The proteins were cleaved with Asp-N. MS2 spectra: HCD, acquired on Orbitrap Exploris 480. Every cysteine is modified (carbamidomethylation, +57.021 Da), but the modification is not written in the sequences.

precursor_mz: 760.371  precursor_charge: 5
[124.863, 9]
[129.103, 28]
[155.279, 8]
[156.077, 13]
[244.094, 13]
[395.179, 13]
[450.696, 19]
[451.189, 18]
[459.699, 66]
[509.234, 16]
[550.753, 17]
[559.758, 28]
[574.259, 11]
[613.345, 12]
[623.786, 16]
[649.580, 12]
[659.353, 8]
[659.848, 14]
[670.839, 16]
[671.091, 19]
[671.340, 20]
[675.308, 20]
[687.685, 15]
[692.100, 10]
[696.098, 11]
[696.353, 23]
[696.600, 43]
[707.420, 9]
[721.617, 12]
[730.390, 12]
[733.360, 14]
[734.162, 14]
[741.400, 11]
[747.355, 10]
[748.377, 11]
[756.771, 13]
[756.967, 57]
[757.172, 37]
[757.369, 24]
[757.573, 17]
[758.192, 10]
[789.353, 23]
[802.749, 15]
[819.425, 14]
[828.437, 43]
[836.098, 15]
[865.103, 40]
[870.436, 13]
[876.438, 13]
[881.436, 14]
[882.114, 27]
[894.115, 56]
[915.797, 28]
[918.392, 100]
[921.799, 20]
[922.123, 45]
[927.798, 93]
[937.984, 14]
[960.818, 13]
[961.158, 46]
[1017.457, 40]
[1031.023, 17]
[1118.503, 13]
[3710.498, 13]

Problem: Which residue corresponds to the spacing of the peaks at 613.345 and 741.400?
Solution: With a residue mass of 128.059, glutamine (Q) matches the gap of 128.055.

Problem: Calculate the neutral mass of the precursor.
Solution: That works out to 3796.819 Da: (m/z − 1.00728) × 5.

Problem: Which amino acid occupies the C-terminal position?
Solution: Histidine, written H.

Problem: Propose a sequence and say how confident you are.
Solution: DSRSQTNEVTSSTESKSVIGRDDTNFKSQTVTRH (99%)

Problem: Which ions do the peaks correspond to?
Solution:
ion	m/z
y1	156.077
y5	613.345
y6	741.400
y7	828.437
y11++	659.848
y15++	881.436
y16++	937.984
y18++	1031.023
y18+++	687.685
y19+++	730.390
y22+++	836.098
y23+++	865.103
y24+++	894.115
y25+++	927.798
y26+++	960.818
b5	574.259
b6	675.308
b7	789.353
b7++	395.179
b8	918.392
b8++	459.699
b9	1017.457
b9++	509.234
b10	1118.503
b10++	559.758
b8-H2O++	450.696
b8-NH3++	451.189
b10-H2O++	550.753
precursor-H2O^5	756.771
precursor-NH3^5	756.967
internal-NE	244.094
precursor-NH3^5 iso1	757.172
precursor-NH3^5 iso2	757.369
precursor-NH3^5 iso3	757.573

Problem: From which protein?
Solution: Titin isoform X1 (LOC113495447, A0A7E5VNR1), residues 3786 to 3819.

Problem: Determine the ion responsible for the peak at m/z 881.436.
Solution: m/z 881.436: y15++, the last 15 residues (GRDDTNFKSQTVTRH), charge 2+.

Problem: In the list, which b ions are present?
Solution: b5, b6, b7, b8, b9 and b10.